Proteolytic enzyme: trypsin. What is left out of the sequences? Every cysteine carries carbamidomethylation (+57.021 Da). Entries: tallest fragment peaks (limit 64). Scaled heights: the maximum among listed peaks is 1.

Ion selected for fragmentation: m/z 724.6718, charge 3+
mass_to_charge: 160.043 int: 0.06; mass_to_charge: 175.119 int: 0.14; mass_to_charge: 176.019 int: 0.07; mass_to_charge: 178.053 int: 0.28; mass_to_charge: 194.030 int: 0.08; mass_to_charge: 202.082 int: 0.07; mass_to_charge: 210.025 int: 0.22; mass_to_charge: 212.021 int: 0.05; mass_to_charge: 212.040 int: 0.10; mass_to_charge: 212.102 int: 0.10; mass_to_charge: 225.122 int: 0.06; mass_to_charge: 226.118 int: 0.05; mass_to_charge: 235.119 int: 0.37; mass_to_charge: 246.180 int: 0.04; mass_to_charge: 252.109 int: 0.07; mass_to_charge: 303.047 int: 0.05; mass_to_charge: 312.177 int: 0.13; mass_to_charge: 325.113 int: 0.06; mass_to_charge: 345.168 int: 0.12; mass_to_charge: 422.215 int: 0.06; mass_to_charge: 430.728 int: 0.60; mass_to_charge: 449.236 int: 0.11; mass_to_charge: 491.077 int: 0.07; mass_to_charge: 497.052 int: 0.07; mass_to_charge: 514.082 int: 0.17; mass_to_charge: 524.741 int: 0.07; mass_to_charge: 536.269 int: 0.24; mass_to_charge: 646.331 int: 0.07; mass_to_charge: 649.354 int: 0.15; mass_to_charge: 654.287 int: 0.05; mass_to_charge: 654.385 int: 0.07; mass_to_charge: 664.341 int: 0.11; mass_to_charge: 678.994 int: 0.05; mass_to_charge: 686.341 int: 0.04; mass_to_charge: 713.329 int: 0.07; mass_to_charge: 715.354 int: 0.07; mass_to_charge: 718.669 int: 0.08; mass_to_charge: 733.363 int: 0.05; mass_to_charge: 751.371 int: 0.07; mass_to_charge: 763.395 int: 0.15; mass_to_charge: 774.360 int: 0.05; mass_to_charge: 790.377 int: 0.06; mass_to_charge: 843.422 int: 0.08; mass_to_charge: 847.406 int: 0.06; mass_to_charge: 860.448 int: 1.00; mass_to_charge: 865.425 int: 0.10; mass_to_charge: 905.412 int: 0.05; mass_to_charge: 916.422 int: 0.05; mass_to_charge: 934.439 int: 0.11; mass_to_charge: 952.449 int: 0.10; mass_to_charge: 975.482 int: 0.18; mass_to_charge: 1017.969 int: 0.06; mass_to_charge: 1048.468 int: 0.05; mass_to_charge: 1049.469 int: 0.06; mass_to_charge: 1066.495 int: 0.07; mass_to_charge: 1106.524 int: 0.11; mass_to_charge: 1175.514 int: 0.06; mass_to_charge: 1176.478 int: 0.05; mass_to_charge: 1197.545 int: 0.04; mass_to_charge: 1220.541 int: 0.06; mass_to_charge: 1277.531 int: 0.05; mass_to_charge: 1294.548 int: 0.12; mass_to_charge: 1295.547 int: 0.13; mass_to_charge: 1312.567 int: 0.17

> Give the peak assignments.
mz,ion
175.119,y1
312.177,y2
449.236,y3
225.122,y3 2+
536.269,y4
649.354,y5
763.395,y6
860.448,y7
430.728,y7 2+
975.482,y8
1106.524,y9
1220.541,y10
654.287,y11 2+
905.412,y16 2+
1017.969,y18 2+
235.119,b2
664.341,b6
751.371,b7
865.425,b8
952.449,b9
1066.495,b10
1197.545,b11
1312.567,b12
843.422,y7-NH3
422.215,y7-NH3 2+
345.168,b3-H2O
646.331,b6-H2O
733.363,b7-H2O
847.406,b8-H2O
934.439,b9-H2O
1048.468,b10-H2O
1049.469,b10-NH3
524.741,b10-H2O 2+
1294.548,b12-H2O
1295.547,b12-NH3
718.669,parent-H2O 3+
202.082,internal SN
212.102,internal PN
226.118,internal PQ
686.341,internal PNLSHH

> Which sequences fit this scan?
HPQSTLSNSNMDPNLSHHR
Confidence in the match: firm

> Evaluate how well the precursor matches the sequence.
A theoretical m/z of 724.6715 puts the error at +0.4 ppm.